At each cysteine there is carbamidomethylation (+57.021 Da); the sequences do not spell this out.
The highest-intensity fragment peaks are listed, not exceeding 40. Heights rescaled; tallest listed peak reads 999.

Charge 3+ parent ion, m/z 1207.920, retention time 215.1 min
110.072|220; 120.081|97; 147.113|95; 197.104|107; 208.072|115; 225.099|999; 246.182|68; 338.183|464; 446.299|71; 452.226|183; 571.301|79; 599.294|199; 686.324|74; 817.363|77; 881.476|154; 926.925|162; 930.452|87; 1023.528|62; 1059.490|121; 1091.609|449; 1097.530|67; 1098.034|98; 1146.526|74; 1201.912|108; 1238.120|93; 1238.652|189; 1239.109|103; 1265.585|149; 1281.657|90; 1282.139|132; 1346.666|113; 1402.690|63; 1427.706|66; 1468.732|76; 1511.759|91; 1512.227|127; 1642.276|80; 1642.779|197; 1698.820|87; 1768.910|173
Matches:
- SHLNFSMLESPALHCQPSTSSAFPIGSSGFSLVK via the M+1 peak	probable, 90%
Theoretical neutral mass: 3619.7439 Da | Share of listed intensity explained: 85% | Cleavages seen: 16 of 33 | Protein's organism: Homo sapiens
Interpreted peaks: 147.113 [y1], 246.182 [y2], 446.299 [y4], 881.476 [y9], 1091.609 [y11], 1768.910 [y18], 1097.530 [y21++], 1238.120 [y24++], 1281.657 [y25++], 1402.690 [y27++], 1511.759 [y29++], 1642.276 [y31++], 1698.820 [y32++], 225.099 [b2], 338.183 [b3], 452.226 [b4], 599.294 [b5], 686.324 [b6], 817.363 [b7], 930.452 [b8], 1059.490 [b9], 1146.526 [b10], 1427.706 [b13], 926.925 [b16++], 1265.585 [b23++], 197.104 [a2], 571.301 [a5], 1201.912 [precursor-NH3+++], 110.072 [Imm-H], 120.081 [Imm-F], 1098.034 [y21++ 13C], 1642.779 [y31++ 13C]

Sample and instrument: The biological source of the sample is Homo sapiens. Peptide fragmentation: HCD.